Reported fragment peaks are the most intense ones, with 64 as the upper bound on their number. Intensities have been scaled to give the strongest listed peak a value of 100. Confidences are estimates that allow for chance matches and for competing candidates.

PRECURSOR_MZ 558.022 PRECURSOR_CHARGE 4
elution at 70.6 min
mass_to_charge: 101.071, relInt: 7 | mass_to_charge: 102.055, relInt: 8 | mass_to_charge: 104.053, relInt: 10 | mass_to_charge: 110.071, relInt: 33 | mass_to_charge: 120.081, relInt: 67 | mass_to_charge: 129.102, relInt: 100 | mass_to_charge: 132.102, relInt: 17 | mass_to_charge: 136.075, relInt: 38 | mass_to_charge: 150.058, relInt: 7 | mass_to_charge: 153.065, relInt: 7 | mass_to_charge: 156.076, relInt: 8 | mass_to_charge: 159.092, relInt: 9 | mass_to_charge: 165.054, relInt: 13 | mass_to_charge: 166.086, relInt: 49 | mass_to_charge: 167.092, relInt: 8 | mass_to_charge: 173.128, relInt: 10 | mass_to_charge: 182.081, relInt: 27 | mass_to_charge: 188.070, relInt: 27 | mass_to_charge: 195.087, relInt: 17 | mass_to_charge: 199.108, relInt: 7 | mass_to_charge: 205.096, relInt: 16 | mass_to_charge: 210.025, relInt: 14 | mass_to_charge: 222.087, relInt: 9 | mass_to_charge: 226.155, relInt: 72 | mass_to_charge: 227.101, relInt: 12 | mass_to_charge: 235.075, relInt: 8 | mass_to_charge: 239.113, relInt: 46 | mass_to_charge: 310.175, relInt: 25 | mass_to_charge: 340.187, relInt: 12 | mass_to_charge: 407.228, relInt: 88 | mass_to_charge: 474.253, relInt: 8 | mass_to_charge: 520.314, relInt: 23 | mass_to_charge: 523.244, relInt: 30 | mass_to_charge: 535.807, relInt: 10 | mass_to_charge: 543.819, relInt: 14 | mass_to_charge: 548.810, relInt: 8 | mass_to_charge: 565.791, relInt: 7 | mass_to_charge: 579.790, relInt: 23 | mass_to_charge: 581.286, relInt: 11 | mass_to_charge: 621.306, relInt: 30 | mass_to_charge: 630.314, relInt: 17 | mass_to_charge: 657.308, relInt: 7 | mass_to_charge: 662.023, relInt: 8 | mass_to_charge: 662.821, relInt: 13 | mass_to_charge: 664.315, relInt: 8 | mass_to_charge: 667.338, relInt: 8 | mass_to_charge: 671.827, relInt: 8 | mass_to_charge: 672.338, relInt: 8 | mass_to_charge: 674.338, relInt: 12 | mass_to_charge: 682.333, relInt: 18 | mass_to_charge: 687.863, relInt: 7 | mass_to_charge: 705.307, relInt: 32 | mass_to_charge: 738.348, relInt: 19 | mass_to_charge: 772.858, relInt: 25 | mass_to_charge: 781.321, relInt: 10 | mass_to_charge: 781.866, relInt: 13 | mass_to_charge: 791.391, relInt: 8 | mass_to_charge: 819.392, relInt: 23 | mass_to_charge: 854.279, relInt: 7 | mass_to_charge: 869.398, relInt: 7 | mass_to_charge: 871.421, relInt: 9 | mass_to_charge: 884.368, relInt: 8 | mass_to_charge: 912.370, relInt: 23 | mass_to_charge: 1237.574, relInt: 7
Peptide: THGC(cam)ILHPELTTDSM(ox)IPKY
Confidence: confident, 99%
Lower-ranked matches: nothing close
Modified residues: carbamidomethylation on C4 and oxidation on M15
Chemical formula: C97H153N25O31S2
Matched intensity: 55%
Backbone bonds with an ion: 14 of 18
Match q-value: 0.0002
Protein match: Ganglioside-induced differentiation-associated protein 1-like 1 (GDAP1L1, Q96MZ0)
Residues: 158-176
Taxon: Homo sapiens
Precursor neutral mass: 2228.059 Da
Order not fixed by the main ion series: T1-H2, G3-L6
Fragment assignments: 102.06 -> imm. E, 104.05 -> imm. M, 110.07 -> imm. H, 136.08 -> imm. Y, 167.09 -> int HG-CO, 182.08 -> y1, 195.09 -> int HG, 199.11 -> int PE-CO, 226.16 -> int PK, 227.10 -> int PE, 235.08 -> int SM(ox), 239.11 -> b2, 310.18 -> y2, 340.19 -> int PEL, 407.23 -> y3, 520.31 -> y4, 523.24 -> b9²⁺, 579.79 -> b10²⁺, 621.31 -> b11-H2O²⁺, 630.31 -> b11²⁺, 657.31 -> y11²⁺, 664.32 -> y17³⁺, 667.34 -> y5, 671.83 -> b12-H2O²⁺, 682.33 -> b6, 738.35 -> b13²⁺, 772.86 -> b14-H2O²⁺, 781.87 -> b14²⁺, 791.39 -> a7, 819.39 -> b7, 869.40 -> y7

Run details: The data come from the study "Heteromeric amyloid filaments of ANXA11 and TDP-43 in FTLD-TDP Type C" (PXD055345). The sample was prepared from Homo sapiens. Sample conditions: material: prefrontal cortex, sarkosyl-insoluble filament extract; clinical group: FTLD-TDP type C; extract: sarkosyl-insoluble, chymotrypsin digest; fraction: 4. enzyme=chymotrypsin. Acquired on Q Exactive Plus with HCD.